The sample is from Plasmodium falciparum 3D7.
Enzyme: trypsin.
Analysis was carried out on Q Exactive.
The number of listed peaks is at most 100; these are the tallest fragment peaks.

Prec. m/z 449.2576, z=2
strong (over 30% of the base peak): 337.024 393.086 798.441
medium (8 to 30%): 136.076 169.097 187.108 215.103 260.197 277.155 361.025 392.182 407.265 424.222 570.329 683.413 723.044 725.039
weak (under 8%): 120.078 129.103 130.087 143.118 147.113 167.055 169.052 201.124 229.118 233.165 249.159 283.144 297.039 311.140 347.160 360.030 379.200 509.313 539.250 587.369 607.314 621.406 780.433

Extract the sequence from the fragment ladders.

Taking the precursor at m/z 449.2576 with its charge of 2+, we get a neutral mass of 896.501 Da.

y ladder (C-terminus first), start = water + proton (19.018):
y1 147.113: +128.095 = K
y2 260.197: +113.084 = L/I
y3 407.265: +147.068 = F
y4 570.329: +163.064 = Y
y5 683.413: +113.084 = L/I
y6 798.441: +115.028 = D
From: last y ion; to: whole peptide (MH+); difference: 99.07 = V

The match is VDLYFLK (calculated mass 896.501 Da). Caveat: nothing in these steps tells L from I.

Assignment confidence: confident
Fragment assignments:
798.441: y6
683.413: y5
570.329: y4
407.265: y3
392.182: int DLY
260.197: y2
277.155: y4-17^2+
187.108: a2
215.103: b2
424.222: int LYF
136.076: Y immonium
539.250: int DLYF
147.113: y1
129.103: y1-18
130.087: y1-17
780.433: y6-18